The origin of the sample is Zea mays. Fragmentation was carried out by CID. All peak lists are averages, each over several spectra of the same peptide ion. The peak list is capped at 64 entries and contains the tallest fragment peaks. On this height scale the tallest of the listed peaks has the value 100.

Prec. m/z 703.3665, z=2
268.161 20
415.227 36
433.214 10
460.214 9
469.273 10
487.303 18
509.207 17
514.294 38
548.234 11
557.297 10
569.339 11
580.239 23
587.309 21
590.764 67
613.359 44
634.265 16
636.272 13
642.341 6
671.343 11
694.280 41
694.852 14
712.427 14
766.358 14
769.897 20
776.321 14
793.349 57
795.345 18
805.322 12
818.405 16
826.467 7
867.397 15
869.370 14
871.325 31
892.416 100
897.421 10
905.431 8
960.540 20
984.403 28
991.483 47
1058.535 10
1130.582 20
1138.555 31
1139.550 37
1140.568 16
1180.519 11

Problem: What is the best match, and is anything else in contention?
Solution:
  GPIFVVVNAC[+57.0215]SSR (confident)

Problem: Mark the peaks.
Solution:
b(3)+ 268.161
b(4)+ 415.227
y(4)+ 509.207
b(5)+ 514.294
y(5)+ 580.239
b(6)+ 613.359
y(6)+ 694.280
b(7)+ 712.427
y(7)-NH3+ 776.321
y(7)+ 793.349
b(8)+ 826.467
y(8)+ 892.416
y(9)+ 991.483
y(10)+ 1138.555
y(10)+ isotope 1139.550
y(10)+ 2nd isotope 1140.568

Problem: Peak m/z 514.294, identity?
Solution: The m/z 514.294 peak is b(5)+, meaning the first 5 residues (GPIFV), charge 1+.

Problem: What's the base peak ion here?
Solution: You are looking at y(8)+ at m/z 892.416, which corresponds to the last 8 residues (VVNACSSR), charge 1+.

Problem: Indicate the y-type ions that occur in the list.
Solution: y4, y5, y6, y7, y8, y9 and y10.

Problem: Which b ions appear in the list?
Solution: b3, b4, b5, b6, b7 and b8.